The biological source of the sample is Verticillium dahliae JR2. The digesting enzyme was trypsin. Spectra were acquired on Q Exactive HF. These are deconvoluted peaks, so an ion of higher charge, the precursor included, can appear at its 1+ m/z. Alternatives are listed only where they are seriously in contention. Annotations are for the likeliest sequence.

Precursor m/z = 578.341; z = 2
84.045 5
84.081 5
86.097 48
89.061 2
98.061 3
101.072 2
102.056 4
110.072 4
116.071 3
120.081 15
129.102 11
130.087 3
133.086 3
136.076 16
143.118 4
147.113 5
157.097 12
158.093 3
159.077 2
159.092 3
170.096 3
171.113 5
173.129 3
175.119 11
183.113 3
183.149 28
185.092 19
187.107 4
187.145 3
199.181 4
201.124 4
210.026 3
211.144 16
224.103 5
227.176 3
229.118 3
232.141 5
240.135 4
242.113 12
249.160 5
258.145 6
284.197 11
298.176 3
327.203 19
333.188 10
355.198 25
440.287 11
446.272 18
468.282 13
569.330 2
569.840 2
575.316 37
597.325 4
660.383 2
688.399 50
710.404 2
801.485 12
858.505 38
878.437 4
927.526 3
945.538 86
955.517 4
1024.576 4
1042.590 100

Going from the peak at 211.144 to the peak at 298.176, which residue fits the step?
The gap comes to 87.032. The residue that fits is serine (S), residue mass 87.032.

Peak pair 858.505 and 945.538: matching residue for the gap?
Taking the difference yields 87.033, in agreement with serine (S), residue mass 87.032.

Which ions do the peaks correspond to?
175.119 y1 +R; 232.141 y2 +G; 333.188 y3 +T; 446.272 y4 +I; 575.316 y5 +E; 688.399 y6 +L; 801.485 y7 +L; 858.505 y8 +G; 945.538 y9 +S; 1042.590 y10 +P; 211.144 b2 +LP; 298.176 b3 +S; 355.198 b4 +G; 468.282 b5 +L; 710.404 b7 +LE; 158.093 y1-NH3; 927.526 y9-H2O; 1024.576 y10-H2O; 183.149 a2; 327.203 a4; 440.287 a5; 569.330 prec-H2O^2; 143.118 int(GL-CO); 157.097 int(PS-CO); 159.077 int(TG); 171.113 int(GL); 185.092 int(PS); 199.181 int(LL-CO); 224.103 int(PSG-H2O); 227.176 int(LL); 240.135 int(SGL-H2O); 242.113 int(PSG); 258.145 int(SGL); 284.197 int(GLL); 597.325 int(PSGLLE); 84.045 Imm-E-H2O; 86.097 Imm-L/I; 102.056 Imm-E

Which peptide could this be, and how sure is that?
LPSGLLEITGR [0.99]